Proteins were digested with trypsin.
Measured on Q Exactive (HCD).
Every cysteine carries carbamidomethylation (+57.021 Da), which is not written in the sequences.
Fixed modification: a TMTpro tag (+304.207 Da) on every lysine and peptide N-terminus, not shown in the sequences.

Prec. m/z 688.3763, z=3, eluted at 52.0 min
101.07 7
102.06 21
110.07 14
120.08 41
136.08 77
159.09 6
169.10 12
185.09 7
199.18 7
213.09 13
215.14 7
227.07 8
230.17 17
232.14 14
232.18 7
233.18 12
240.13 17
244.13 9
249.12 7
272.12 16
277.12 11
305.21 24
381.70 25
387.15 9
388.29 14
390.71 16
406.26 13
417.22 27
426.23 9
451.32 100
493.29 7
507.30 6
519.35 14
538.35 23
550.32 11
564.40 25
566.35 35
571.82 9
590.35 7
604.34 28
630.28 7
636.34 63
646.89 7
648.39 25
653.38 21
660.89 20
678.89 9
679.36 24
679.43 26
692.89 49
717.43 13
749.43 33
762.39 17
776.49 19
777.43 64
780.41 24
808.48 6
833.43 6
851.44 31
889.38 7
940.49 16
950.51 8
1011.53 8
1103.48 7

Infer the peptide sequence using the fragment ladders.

The precursor appears at m/z 688.3763 with charge 3+; its neutral mass is 2062.107 Da.

y-ion series, C-terminus onward, starting at 19.018 (water plus a proton):
y1 451.32: +432.30 = K(+304.21)
y2 566.35: +115.03 = D
y3 679.43: +113.08 = L/I
y4 808.48: +129.05 = E
From: last y ion; to: whole peptide (MH+); difference: 1254.63 = a gap of unknown composition

In the b series, reading runs from the N-terminus and begins at a proton (1.007):
b2 493.29: +492.28 = a gap that may be G + M, or S + T, after taking off the terminal +304.21 (this step gives no order)
b3 550.32: +57.03 = G
b4 679.36: +129.04 = E
b5 780.41: +101.05 = T
b6 851.44: +71.03 = A
b7 950.51: +99.07 = V

Between the cleavages of b 950.51 and y 808.48, by the precursor mass: 305.13 = a gap of unknown composition

Combined: [492.28]GETAV[305.13]ELDK. These steps give only the mass of each gap. Leu and Ile weigh the same, so both are written L.

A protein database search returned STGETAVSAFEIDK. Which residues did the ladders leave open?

[TMTpro]-ST accounts for the 492.28 gap (calc. 492.287).
SAF accounts for the 305.13 gap (calc. 305.138).
Calculated mass 2062.108 Da; observed 2062.107 Da.

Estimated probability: 98%
Annotated peaks: Imm-E = 102.06 | Imm-F = 120.08 | tag ion = 305.21 | y1 = 451.32 | b2 = 493.29 | b3 = 550.32 | y2 = 566.35 | b4 = 679.36 | y3 = 679.43 | y10^2 = 692.89 | b5-H2O = 762.39 | b5 = 780.41 | y4 = 808.48 | b6-H2O = 833.43 | b6 = 851.44 | b7 = 950.51